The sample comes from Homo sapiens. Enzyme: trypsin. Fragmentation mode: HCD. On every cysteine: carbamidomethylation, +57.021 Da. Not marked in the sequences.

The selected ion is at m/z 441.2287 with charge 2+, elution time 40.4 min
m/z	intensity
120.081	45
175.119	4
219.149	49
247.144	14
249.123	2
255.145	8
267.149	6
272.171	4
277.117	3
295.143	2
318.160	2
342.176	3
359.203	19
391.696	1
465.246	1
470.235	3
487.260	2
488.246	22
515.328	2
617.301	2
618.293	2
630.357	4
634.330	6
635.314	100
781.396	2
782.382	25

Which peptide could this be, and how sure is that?
1. VFFQ(deam)SPR [0.99]

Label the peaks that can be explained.
- imm. F, 120.081
- y1, 175.119
- a2, 219.149
- b2, 247.144
- int FQ(deam)-CO, 249.123
- y2-NH3, 255.145
- int FF-CO, 267.149
- y2, 272.171
- int FQ(deam), 277.117
- int FF, 295.143
- y5++, 318.160
- y3-NH3, 342.176
- y3, 359.203
- y6++, 391.696
- y4-H2O, 470.235
- y4, 488.246
- y5-H2O, 617.301
- y5-NH3, 618.293
- y5, 635.314
- y6, 782.382

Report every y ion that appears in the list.
y1, y2, y3, y4, y5 and y6.

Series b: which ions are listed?
b2.